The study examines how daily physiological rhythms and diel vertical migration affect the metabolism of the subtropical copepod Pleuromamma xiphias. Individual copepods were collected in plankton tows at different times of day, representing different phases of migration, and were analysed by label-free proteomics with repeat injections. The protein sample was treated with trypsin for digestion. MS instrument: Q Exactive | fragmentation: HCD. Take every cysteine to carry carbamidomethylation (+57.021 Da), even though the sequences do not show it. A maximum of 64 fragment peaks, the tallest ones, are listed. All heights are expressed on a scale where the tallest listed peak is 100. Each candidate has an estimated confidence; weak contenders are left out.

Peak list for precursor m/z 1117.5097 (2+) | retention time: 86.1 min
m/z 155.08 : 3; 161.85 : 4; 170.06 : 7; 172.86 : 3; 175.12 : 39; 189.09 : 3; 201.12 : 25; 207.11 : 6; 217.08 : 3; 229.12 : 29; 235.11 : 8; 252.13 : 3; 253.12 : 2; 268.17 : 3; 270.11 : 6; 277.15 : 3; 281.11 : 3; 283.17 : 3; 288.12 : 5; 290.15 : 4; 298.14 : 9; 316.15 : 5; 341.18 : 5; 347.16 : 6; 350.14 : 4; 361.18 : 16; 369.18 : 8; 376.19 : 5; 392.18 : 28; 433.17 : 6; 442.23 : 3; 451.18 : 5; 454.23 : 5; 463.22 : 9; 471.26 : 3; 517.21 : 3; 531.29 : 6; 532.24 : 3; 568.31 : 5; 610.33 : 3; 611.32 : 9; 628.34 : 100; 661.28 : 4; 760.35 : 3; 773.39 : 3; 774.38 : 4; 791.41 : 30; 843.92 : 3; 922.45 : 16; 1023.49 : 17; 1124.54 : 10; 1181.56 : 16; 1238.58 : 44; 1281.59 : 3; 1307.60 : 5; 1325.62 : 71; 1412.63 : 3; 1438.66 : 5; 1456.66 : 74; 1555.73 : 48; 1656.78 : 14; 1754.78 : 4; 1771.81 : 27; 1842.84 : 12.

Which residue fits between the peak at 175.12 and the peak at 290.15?
Taking the difference yields 115.03, in agreement with aspartate (D), residue mass 115.03.

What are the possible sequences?
DLYAN[Deamidated]TVMSGGTTMYPGIADR
Est. probability: 0.99

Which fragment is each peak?
155.08 -> int(PG), 175.12 -> y(1), 189.09 -> int(N[Deamidated]T-CO), 201.12 -> a(2), 207.11 -> int(YA-CO), 217.08 -> int(N[Deamidated]T), 229.12 -> b(2), 235.11 -> int(YA), 268.17 -> int(PGI), 270.11 -> int(AN[Deamidated]T-H2O), 277.15 -> int(LY), 288.12 -> int(AN[Deamidated]T), 290.15 -> y(2), 298.14 -> int(N[Deamidated]TV-H2O), 316.15 -> int(N[Deamidated]TV), 350.14 -> int(YAN[Deamidated]), 361.18 -> y(3), 392.18 -> b(3), 451.18 -> int(YAN[Deamidated]T), 454.23 -> int(PGIAD), 463.22 -> b(4), 531.29 -> y(5), 610.33 -> y(6)-H2O, 611.32 -> y(6)-NH3, 628.34 -> y(6), 661.28 -> b(6)-H2O, 760.35 -> b(7)-H2O, 773.39 -> y(7)-H2O, 774.38 -> y(7)-NH3, 791.41 -> y(7), 922.45 -> y(8), 1023.49 -> y(9), 1124.54 -> y(10), 1181.56 -> y(11), 1238.58 -> y(12), 1307.60 -> y(13)-H2O, 1325.62 -> y(13), 1438.66 -> y(14)-H2O, 1456.66 -> y(14), 1555.73 -> y(15), 1656.78 -> y(16), 1754.78 -> y(17)-NH3, 1771.81 -> y(17), 1842.84 -> y(18)

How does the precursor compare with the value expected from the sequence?
The calculated m/z is 1117.5088, so the error is +0.8 ppm.

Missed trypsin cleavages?
No missed sites.

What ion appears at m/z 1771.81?
The signal at m/z 1771.81 is annotated y(17): the last 17 residues (NTVMSGGTTMYPGIADR), charge 1+.

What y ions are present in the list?
y1, y2, y3, y5, y6, y7, y8, y9, y10, y11, y12, y13, y14, y15, y16, y17 and y18.